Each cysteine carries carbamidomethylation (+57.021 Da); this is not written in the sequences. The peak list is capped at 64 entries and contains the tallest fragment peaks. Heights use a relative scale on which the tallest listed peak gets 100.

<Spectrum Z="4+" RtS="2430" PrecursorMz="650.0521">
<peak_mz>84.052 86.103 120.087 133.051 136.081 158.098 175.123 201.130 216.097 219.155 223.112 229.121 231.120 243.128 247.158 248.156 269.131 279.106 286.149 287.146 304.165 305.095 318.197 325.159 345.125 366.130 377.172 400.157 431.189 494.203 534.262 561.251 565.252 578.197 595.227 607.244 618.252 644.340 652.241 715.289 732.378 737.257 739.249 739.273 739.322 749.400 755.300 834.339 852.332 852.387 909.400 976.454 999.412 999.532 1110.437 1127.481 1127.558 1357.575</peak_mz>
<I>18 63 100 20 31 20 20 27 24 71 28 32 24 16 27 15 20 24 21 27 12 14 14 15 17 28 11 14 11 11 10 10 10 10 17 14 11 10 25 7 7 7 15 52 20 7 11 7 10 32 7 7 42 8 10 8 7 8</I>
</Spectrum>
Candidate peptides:
* FVAFGGDGASYDIGLQFISGCMER	tentative, 60%
Fragment assignments: 304.17 (y2), 595.23 (y4), 652.24 (y5), 739.27 (y6), 999.41 (y8), 1127.48 (y9), 909.40 (b10), 1357.58 (b14), 286.15 (y2-H2O), 578.20 (y4-NH3), 834.34 (y7-H2O), 1110.44 (y9-NH3)

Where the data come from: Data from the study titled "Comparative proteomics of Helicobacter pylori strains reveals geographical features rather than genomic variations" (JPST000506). Sample conditions: organism: Helicobacter pylori. The digesting enzyme was trypsin.